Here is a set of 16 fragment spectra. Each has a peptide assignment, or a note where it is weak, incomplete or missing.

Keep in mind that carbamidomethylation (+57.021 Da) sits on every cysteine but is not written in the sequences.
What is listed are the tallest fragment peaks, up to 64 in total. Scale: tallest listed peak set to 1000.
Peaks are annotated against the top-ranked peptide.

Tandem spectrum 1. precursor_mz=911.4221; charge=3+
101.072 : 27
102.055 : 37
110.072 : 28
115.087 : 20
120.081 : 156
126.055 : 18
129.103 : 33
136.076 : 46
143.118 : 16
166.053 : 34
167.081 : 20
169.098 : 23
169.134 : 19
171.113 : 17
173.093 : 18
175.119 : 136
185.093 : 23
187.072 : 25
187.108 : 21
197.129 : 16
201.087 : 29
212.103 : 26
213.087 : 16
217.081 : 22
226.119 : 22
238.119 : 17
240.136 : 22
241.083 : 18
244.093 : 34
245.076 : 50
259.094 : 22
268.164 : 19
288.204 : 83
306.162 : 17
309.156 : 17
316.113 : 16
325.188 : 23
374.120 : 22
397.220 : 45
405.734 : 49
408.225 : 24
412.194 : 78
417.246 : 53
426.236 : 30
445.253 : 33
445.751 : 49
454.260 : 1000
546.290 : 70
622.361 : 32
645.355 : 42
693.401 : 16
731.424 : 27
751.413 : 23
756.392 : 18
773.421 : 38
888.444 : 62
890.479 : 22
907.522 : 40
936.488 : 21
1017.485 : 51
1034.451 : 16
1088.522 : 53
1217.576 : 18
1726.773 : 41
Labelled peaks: -
Match: no reliable match

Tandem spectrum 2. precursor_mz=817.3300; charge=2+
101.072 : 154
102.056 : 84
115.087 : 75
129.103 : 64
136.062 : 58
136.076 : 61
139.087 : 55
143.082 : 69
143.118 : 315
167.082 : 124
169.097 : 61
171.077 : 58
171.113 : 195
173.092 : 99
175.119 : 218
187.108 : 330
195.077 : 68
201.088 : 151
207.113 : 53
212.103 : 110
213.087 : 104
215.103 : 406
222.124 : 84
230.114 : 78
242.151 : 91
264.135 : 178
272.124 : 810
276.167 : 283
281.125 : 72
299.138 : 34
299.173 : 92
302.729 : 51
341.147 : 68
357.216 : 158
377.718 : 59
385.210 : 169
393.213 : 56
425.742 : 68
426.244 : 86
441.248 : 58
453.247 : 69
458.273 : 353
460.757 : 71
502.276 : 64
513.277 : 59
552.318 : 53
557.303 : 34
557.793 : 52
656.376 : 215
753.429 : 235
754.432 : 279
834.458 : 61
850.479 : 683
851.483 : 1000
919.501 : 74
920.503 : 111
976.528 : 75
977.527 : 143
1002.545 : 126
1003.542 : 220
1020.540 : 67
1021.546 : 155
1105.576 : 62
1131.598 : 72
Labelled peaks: -
Match: no confident match

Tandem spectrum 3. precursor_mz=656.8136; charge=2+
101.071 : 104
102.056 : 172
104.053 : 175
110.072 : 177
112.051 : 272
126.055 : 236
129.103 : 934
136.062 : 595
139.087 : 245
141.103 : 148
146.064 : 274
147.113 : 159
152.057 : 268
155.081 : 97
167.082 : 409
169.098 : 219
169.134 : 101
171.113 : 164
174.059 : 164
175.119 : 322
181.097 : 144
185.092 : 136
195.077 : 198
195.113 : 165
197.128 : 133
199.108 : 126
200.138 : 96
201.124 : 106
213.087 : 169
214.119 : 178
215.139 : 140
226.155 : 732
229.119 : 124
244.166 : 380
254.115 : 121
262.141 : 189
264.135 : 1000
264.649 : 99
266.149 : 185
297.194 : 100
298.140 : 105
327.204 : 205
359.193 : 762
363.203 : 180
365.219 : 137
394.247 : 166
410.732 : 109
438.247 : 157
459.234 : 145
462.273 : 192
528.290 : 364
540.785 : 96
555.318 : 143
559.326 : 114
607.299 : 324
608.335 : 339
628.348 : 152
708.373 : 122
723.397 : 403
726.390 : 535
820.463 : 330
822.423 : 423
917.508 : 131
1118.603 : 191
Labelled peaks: 147.113 is y1 +K, 129.103 is y1-H2O, 169.098 is b2-NH3, 101.071 is imm. Q, 102.056 is imm. E
Match: KGFANEDFEQK, probability 30%

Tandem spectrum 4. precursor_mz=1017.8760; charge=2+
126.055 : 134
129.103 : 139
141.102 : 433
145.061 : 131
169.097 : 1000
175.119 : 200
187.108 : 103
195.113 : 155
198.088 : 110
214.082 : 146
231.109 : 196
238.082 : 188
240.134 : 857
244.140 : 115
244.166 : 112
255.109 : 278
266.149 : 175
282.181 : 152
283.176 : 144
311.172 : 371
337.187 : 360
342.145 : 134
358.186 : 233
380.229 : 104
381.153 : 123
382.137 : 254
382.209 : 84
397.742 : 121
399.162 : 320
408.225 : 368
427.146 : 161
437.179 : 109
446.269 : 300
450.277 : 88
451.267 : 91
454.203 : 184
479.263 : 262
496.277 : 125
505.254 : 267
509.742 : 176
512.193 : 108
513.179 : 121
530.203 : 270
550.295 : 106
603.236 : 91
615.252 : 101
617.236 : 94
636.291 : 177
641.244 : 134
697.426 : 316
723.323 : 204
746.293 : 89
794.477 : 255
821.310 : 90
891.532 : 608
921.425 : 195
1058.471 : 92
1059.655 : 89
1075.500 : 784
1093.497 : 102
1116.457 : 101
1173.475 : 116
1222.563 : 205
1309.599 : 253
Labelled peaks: 175.119 is y1 +R, 603.236 is y4 +FNS[Phospho], 821.310 is y6 +SM, 1116.457 is y9 +PPT, 1173.475 is y10 +G, 145.061 is b2 +SG, 244.140 is y2-H3PO4, 358.186 is y3-H3PO4, 505.254 is y4-H3PO4, 636.291 is y5-H3PO4, 723.323 is y6-H3PO4, 921.425 is y8-H3PO4, 509.742 is y9-H3PO4++, 1075.500 is y10-H3PO4, 1222.563 is y11-H3PO4, 1309.599 is y12-H3PO4, 214.082 is b3-H3PO4, 342.145 is b4-H3PO4, 399.162 is b5-H3PO4, 530.203 is b6-H3PO4, 617.236 is b7-H3PO4
Match: SGS[Phospho]QGMSFGPPTSMFNS[Phospho]R, probability 80%; or S[Phospho]GSQGMSFGPPTSMFNS[Phospho]R, probability 20%
Too few site-determining ions to place the modification firmly.

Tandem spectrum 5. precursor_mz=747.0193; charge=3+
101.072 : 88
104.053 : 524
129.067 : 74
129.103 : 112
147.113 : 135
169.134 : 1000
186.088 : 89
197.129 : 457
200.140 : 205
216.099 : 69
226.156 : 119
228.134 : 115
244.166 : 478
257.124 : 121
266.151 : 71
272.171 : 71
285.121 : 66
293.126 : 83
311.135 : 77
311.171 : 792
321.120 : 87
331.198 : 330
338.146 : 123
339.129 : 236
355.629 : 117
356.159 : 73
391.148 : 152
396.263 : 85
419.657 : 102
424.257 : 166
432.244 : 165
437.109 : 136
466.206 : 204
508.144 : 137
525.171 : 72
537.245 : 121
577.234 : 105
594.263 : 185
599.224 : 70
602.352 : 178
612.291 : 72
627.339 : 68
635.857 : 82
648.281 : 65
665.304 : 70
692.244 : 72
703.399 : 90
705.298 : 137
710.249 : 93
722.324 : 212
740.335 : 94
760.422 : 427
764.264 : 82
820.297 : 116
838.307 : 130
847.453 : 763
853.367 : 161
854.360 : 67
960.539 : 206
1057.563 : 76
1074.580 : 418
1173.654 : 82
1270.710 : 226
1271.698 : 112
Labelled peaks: 147.113 is y1 +K, 244.166 is y2 +P, 331.198 is y3 +S, 432.244 is y4 +T, 602.352 is y6 +GL, 703.399 is y7 +T, 760.422 is y8 +G, 847.453 is y9 +S, 960.539 is y10 +L, 1074.580 is y11 +N, 1173.654 is y12 +V, 1270.710 is y13 +P, 635.857 is y13++, 216.099 is b2 +QS, 525.171 is b5 +S[Phospho]AA, 710.249 is b7 +GQ, 838.307 is b9 +AG, 129.103 is y1-H2O, 226.156 is y2-H2O, 1057.563 is y11-NH3, 627.339 is y13-NH3++, 285.121 is b3-H3PO4, 356.159 is b4-H3PO4, 437.109 is b4-NH3, 508.144 is b5-NH3, 692.244 is b7-H2O, 764.264 is b8-NH3, 740.335 is b9-H3PO4, 820.297 is b9-H2O, 101.072 is a1, 129.067 is internal-AG, 169.134 is internal-PV-CO, 186.088 is internal-GQ, 197.129 is internal-PV, 200.140 is internal-NL-CO, 228.134 is internal-NL, 257.124 is internal-AGQ, 311.171 is internal-PVN, 424.257 is internal-PVNL, 104.053 is imm. M
Match: QSS[Phospho]AAGQAGMPVNLSGTGLTSPK, probability 75%; or QS[Phospho]SAAGQAGMPVNLSGTGLTSPK, probability 20%
Too few site-determining ions to place the modification firmly.

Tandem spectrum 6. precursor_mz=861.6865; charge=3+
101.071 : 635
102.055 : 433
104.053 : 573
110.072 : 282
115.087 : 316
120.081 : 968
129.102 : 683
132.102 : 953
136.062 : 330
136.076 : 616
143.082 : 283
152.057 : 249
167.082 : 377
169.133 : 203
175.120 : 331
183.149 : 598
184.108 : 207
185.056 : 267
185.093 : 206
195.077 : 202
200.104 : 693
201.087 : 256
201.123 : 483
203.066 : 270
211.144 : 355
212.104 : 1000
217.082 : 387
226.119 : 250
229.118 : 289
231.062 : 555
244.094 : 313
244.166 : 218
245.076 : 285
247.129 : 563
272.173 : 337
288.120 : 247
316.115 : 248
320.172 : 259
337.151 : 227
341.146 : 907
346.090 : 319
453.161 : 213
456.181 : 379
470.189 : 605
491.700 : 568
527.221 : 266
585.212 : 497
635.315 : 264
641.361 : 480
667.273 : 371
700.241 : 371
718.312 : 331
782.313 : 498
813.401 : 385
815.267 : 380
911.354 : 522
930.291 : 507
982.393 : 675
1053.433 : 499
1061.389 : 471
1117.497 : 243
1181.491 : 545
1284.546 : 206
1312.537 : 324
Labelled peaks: 132.102 is y1 +L, 247.129 is y2 +D, 1061.389 is y9, 320.172 is b2 +YR, 782.313 is b6, 911.354 is b7 +E, 456.181 is b7++, 982.393 is b8 +A, 491.700 is b8++, 1053.433 is b9 +A, 527.221 is b9++, 1181.491 is b10 +Q, 1312.537 is b11 +M, 229.118 is y2-H2O, 718.312 is b6-CH4SO, 1117.497 is b10-CH4SO, 316.115 is internal-DEA, 341.146 is internal-PNE, 346.090 is internal-DDD, 470.189 is internal-PNEE, 585.212 is internal-PNEED, 700.241 is internal-PNEEDD, 101.071 is imm. Q, 102.055 is imm. E, 104.053 is imm. M, 136.076 is imm. Y
Match: YRAEM[Oxidation]DEAAQMPLPNEEDDDDL, probability 90%
Monoisotopic mass: 2582.0425 Da
Error: -1.9 ppm
Intensity explained: 47%

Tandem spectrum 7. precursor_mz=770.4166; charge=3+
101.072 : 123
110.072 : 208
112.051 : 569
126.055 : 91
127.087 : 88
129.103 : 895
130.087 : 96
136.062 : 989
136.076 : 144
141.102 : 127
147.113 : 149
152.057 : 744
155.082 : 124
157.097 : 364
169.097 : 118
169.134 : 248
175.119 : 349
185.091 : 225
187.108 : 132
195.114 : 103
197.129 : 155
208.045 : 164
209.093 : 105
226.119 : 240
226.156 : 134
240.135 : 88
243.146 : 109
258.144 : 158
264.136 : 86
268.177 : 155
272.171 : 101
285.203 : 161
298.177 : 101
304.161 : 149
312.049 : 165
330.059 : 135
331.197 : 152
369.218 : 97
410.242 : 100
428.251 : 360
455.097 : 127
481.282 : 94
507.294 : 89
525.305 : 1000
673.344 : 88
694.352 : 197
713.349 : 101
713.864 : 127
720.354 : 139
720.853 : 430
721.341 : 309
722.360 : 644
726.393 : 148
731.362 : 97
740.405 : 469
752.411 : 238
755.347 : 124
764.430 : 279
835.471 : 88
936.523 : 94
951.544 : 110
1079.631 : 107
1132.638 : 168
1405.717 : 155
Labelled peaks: 147.113 is y1 +K, 331.197 is y3 +PS, 428.251 is y4 +P, 525.305 is y5 +P, 764.430 is y8 +PAA, 835.471 is y9 +A, 936.523 is y10 +T, 1132.638 is y12 +PV, 285.203 is b2 +KR, 721.341 is b6, 129.103 is y1-H2O, 130.087 is y1-NH3, 157.097 is y3-H2O++, 410.242 is y4-H2O, 507.294 is y5-H2O, 268.177 is b2-NH3, 951.544 is b9-H3PO4, 1079.631 is b10-H3PO4, 240.135 is internal-APA, 298.177 is internal-PVT
Match: KRPS[Phospho]TATLNKPVTAPAAPPPSK, probability 70%; or KRPST[Phospho]ATLNKPVTAPAAPPPSK, probability 25%; or KRPSTAT[Phospho]LNKPVTAPAAPPPSK, probability 5%
Too few site-determining ions to place the modification firmly.

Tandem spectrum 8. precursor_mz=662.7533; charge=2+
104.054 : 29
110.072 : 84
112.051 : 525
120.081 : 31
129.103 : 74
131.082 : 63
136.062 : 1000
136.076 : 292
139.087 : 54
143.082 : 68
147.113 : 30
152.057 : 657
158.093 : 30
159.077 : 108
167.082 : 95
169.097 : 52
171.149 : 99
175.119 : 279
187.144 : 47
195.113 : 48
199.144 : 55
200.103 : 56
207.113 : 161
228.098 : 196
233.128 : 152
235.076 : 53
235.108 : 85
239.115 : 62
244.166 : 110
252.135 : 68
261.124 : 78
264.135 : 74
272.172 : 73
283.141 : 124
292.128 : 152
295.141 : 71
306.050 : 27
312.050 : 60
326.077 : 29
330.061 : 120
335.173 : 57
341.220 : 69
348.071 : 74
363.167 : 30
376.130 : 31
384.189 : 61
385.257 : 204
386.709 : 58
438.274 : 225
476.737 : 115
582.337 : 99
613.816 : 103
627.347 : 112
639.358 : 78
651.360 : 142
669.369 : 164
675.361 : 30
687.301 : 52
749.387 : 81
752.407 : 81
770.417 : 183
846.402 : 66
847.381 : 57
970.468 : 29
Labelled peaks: 175.119 is y1 +R, 385.257 is y3 +PL, 159.077 is b2 +TG, 326.077 is b3 +S[Phospho], 158.093 is y1-NH3, 582.337 is y5-H3PO4, 669.369 is y6-H3PO4, 770.417 is y7-H3PO4, 228.098 is b3-H3PO4, 131.082 is a2, 104.054 is imm. M
Match: TGS[Phospho]MTSS[Phospho]QPLR, probability 85%; or TGS[Phospho]MTS[Phospho]SQPLR, probability 10%
Too few site-determining ions to place the modification firmly.
Monoisotopic mass: 1323.4931 Da
Error: -0.8 ppm
Intensity explained: 18%

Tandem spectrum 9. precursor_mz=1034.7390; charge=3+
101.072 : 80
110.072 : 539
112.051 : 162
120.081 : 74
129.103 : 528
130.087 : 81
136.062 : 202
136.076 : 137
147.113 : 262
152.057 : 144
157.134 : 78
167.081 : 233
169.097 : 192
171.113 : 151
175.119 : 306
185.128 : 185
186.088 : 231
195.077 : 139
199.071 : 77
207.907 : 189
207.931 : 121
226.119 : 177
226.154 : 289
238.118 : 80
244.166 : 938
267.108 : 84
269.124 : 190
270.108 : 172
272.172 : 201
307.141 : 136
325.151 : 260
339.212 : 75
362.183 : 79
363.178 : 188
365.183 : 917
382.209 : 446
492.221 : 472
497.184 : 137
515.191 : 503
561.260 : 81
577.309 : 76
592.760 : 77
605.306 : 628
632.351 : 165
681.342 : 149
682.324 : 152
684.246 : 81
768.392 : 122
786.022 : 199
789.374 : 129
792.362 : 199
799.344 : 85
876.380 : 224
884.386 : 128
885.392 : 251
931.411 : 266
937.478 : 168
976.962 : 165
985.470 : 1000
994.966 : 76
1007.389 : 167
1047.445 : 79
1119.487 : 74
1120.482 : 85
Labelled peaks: 147.113 is y1 +K, 244.166 is y2 +P, 682.324 is y6, 884.386 is y8 +SD, 1047.445 is y9 +Y, 592.760 is y10++ +H, 186.088 is b2 +QG, 129.103 is y1-H2O, 130.087 is y1-NH3, 226.154 is y2-H2O, 269.124 is b3-H2O, 270.108 is b3-NH3, 515.191 is b5-H2O, 1007.389 is b10-NH3, 1119.487 is b11-H2O, 1120.482 is b11-NH3, 101.072 is a1, 226.119 is internal-PGA, 363.178 is internal-PGAH, 492.221 is internal-PGAHE, 605.306 is internal-PGAHEL, 110.072 is imm. H, 136.076 is imm. Y
Match: QGTMDPGAHELPGS[Phospho]DTEDHYSDAISS[Phospho]PK, probability 40%; or QGTMDPGAHELPGSDT[Phospho]EDHYSDAISS[Phospho]PK, probability 25%; or QGTMDPGAHELPGS[Phospho]DTEDHYSDAIS[Phospho]SPK, probability 10%; or QGTMDPGAHELPGSDT[Phospho]EDHYSDAIS[Phospho]SPK, probability 5%
Too few site-determining ions to place the modification firmly.

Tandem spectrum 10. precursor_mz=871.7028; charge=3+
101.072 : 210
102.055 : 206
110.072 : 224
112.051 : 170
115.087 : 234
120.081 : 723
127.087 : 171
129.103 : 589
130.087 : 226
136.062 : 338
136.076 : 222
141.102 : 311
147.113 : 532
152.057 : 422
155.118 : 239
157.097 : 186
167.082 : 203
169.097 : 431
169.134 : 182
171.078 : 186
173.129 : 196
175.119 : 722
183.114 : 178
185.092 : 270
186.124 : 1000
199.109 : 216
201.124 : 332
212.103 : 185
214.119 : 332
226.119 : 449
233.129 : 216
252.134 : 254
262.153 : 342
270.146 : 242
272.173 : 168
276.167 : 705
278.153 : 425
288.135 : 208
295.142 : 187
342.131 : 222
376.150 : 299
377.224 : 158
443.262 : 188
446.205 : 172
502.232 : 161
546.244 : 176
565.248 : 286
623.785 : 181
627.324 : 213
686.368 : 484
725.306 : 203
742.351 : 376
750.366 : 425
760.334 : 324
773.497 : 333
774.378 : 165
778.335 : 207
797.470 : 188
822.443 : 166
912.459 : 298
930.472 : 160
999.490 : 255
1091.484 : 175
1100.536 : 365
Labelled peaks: 175.119 is y1 +R, 262.153 is y2 +S, 185.092 is b2 +SP, 446.205 is b4 +FN, 778.335 is b8, 725.306 is y6-H2O, 930.472 is y9-H3PO4, 167.082 is b2-H2O, 760.334 is b8-H2O, 157.097 is a2, 120.081 is imm. F
Match: SPFNSSASPAGSGAVT[Phospho]SGLDS[Phospho]SNLSR, probability 25%; or SPFNSSASPAGSGAVTS[Phospho]GLDS[Phospho]SNLSR, probability 10%; or SPFNSSASPAGSGAVT[Phospho]SGLDSS[Phospho]NLSR, probability 5%
Too few site-determining ions to place the modification firmly.

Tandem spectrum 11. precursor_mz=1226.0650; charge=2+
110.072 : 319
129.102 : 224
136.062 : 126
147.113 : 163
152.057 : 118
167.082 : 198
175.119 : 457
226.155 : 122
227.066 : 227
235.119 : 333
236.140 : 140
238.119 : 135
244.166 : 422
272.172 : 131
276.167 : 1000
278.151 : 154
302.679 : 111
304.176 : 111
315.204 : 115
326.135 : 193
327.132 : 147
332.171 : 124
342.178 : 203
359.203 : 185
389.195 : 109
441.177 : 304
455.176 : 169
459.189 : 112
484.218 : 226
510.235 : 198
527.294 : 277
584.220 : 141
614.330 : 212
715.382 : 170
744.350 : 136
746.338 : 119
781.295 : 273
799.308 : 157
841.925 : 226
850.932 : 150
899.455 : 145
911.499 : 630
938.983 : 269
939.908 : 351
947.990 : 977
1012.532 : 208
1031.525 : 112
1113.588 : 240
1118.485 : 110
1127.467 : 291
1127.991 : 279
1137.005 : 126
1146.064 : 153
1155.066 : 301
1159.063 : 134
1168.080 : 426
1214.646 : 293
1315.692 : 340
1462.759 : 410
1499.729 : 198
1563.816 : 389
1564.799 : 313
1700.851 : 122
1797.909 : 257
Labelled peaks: 175.119 is y1 +R, 359.203 is y3 +PS, 527.294 is y5 +PA, 614.330 is y6 +S, 715.382 is y7 +T, 911.499 is y9 +PV, 1012.532 is y10 +T, 1113.588 is y11 +T, 1214.646 is y12 +T, 1315.692 is y13 +T, 1462.759 is y14 +F, 1563.816 is y15 +T, 1700.851 is y16 +H, 850.932 is y16++, 1797.909 is y17 +P, 899.455 is y17++, 947.990 is y18++ +P, 342.178 is y3-NH3, 841.925 is y16-H2O++, 938.983 is y18-H2O++, 459.189 is b4-H3PO4, 235.119 is internal-PH, 332.171 is internal-PPH, 110.072 is imm. H
Match: [Gln->pyro-Glu]-QYTT[Phospho]PPHTFTTTTPVTSPAPSR, probability 75%; or [Gln->pyro-Glu]-QYT[Phospho]TPPHTFTTTTPVTSPAPSR, probability 20%
Too few site-determining ions to place the modification firmly.

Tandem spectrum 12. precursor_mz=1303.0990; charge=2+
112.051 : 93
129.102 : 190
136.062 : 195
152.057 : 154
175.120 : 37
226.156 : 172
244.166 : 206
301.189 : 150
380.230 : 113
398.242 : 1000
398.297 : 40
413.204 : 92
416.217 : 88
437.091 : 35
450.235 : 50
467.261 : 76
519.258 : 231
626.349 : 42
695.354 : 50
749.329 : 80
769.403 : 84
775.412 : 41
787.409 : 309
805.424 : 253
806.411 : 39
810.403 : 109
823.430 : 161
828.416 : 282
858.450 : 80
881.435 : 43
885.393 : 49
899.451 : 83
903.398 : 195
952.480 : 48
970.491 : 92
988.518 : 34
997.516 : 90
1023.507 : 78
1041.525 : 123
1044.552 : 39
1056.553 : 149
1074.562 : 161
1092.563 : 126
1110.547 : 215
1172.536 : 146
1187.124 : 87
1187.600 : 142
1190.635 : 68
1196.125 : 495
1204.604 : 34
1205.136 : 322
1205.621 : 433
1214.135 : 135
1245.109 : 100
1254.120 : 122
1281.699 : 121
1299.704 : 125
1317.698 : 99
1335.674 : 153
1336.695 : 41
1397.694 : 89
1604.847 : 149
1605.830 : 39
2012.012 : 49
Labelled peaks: 244.166 is y2 +PK, 301.189 is y3 +G, 398.242 is y4 +P, 749.329 is y7 +PSS[Phospho], 903.398 is y9 +PG, 1172.536 is y12 +PTA, 1397.694 is y14 +PK, 416.217 is b4, 626.349 is b6 +PL, 828.416 is b8 +SD, 899.451 is b9 +A, 970.491 is b10 +A, 1041.525 is b11 +A, 129.102 is y1-H2O, 226.156 is y2-H2O, 380.230 is y4-H2O, 467.261 is y5-H3PO4, 805.424 is y9-H3PO4, 885.393 is y9-H2O, 1074.562 is y12-H3PO4, 1299.704 is y14-H3PO4, 810.403 is b8-H2O, 881.435 is b9-H2O, 952.480 is b10-H2O, 1023.507 is b11-H2O, 1110.547 is b12-H3PO4, 1604.847 is b17-H3PO4, 1254.120 is precursor-H3PO4++, 413.204 is internal-PLSD
Match: KAESPLSDAAAS[Phospho]PKPTAPGPSS[Phospho]PGPK, probability 95%
Monoisotopic mass: 2604.1874 Da
Error: -1.5 ppm
Intensity explained: 51%

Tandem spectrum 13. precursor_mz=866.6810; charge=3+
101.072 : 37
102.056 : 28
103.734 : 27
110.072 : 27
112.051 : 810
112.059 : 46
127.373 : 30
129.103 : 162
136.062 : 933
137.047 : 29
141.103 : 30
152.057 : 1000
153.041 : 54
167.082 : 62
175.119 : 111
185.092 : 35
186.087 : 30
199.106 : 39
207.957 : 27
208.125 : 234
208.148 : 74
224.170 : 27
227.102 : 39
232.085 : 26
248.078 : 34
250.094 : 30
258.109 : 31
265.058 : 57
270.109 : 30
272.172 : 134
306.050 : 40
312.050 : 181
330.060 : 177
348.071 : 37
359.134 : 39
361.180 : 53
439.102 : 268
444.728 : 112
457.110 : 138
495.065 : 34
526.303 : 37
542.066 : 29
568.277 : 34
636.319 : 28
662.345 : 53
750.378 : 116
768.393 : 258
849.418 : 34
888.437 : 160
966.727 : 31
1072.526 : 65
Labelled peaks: 175.119 is y1 +R, 272.172 is y2 +P, 662.345 is y6, 888.437 is y8 +PE, 444.728 is y8++, 1072.526 is y10 +PS, 186.087 is b2 +AN, 270.109 is b3-NH3, 102.056 is imm. E
Match: ANTSLDM[Oxidation]ASSTS[Phospho]PS[Phospho]PSPESTTTPR, probability 20%; or ANTS[Phospho]LDM[Oxidation]ASSTSPS[Phospho]PSPESTTTPR, probability 15%; or ANTS[Phospho]LDM[Oxidation]ASSTS[Phospho]PSPSPESTTTPR, probability 10%; or ANT[Phospho]SLDM[Oxidation]ASSTSPS[Phospho]PSPESTTTPR, probability 5%
Too few site-determining ions to place the modification firmly.

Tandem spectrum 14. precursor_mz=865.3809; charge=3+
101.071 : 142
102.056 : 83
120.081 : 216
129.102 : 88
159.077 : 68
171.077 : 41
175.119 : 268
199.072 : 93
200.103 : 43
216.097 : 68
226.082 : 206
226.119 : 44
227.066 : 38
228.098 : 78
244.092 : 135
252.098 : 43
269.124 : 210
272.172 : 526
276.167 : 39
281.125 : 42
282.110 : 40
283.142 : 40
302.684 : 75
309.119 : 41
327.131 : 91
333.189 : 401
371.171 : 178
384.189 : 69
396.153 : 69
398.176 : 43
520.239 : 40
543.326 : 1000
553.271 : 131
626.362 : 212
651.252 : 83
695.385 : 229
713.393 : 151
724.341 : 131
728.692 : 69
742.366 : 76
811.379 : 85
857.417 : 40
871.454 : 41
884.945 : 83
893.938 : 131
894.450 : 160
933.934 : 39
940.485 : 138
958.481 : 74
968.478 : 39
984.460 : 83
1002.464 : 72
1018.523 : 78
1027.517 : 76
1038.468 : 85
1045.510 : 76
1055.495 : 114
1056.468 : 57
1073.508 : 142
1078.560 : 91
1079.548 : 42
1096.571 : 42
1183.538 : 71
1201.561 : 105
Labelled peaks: 175.119 is y1 +R, 276.167 is y2 +T, 333.189 is y3 +G, 543.326 is y5 +PI, 724.341 is y6 +T[Phospho], 811.379 is y7 +S, 1056.468 is y10 +SGT, 244.092 is b2 +EN, 1002.464 is b9, 1073.508 is b10 +A, 1201.561 is b11 +Q, 626.362 is y6-H3PO4, 713.393 is y7-H3PO4, 1038.468 is y10-H2O, 226.082 is b2-H2O, 227.066 is b2-NH3, 327.131 is b3-H2O, 984.460 is b9-H2O, 1055.495 is b10-H2O, 102.056 is a1, 216.097 is a2, 1045.510 is a10, 159.077 is internal-GT, 200.103 is internal-AQ, 101.071 is imm. Q
Match: ENTSGPRPYAQT[Phospho]GVSGTST[Phospho]PIGTR, probability 55%; or ENTSGPRPYAQTGVS[Phospho]GTST[Phospho]PIGTR, probability 40%
Too few site-determining ions to place the modification firmly.

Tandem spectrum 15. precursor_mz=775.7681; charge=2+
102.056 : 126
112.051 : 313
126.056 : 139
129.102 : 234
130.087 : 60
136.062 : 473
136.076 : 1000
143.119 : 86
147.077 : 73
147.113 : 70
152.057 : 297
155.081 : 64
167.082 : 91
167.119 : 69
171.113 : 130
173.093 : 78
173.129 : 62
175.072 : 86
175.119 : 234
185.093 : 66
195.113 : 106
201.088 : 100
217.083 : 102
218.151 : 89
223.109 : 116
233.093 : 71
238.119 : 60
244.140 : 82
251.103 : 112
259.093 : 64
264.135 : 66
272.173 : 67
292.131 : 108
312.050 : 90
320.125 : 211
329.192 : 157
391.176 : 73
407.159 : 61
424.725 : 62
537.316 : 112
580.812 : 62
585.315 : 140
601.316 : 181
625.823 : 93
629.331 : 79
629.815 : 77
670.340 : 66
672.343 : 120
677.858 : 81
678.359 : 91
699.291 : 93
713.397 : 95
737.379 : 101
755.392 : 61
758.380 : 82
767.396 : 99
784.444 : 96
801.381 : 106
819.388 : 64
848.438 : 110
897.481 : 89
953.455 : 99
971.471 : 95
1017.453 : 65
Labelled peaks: 175.119 is y1 +R, 699.291 is y5, 175.072 is b2 +SS, 244.140 is y2-H3PO4, 391.176 is y3-H3PO4, 601.316 is y5-H3PO4, 819.388 is y7-H3PO4, 320.125 is b3-H2O, 407.159 is b4-H3PO4, 147.077 is a2, 102.056 is imm. E, 136.076 is imm. Y
Match: SSYS[Phospho]EMSPLM[Oxidation]S[Phospho]R, probability 55%; or SSYS[Phospho]EM[Oxidation]SPLMS[Phospho]R, probability 25%; or SSYSEMS[Phospho]PLM[Oxidation]S[Phospho]R, probability 10%; or S[Phospho]SYSEMSPLM[Oxidation]S[Phospho]R, probability 5%
Too few site-determining ions to place the modification firmly.

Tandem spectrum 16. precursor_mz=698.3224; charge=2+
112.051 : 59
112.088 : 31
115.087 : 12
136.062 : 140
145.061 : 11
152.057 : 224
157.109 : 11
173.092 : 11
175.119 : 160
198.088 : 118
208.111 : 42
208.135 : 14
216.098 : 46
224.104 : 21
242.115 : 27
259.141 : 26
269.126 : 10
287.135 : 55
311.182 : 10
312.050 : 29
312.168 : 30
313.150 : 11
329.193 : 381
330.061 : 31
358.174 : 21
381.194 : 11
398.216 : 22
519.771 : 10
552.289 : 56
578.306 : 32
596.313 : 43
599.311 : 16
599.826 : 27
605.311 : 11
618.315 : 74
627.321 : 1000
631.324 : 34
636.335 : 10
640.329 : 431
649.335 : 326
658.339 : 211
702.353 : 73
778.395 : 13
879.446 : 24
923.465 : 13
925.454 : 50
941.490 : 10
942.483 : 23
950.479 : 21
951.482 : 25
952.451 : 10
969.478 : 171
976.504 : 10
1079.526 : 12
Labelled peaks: 175.119 is y1 +R, 329.193 is y3 +PG, 145.061 is b2 +GS, 216.098 is b3 +A, 287.135 is b4 +A, 358.174 is b5 +A, 702.353 is b8 +TSR, 157.109 is y1-H2O, 311.182 is y3-H2O, 312.168 is y3-NH3, 398.216 is y4-H3PO4, 596.313 is y6-H3PO4, 198.088 is b3-H2O, 269.126 is b4-H2O, 969.478 is b11-H3PO4, 259.141 is a4, 649.335 is precursor-H3PO4++, 112.088 is imm. R-NH3
Match: GSAAATSRPTS[Phospho]PGR, probability 98%
Monoisotopic mass: 1394.6304 Da
Error: -0.1 ppm
Intensity explained: 36%

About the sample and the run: Species sampled: Neurospora crassa. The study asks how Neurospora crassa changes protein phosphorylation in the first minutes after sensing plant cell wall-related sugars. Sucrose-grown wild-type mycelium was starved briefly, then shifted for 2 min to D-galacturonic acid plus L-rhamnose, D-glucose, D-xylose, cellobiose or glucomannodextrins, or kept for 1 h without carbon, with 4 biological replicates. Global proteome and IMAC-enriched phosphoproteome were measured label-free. Proteins were subjected to digestion with trypsin. MS instrument: Q Exactive.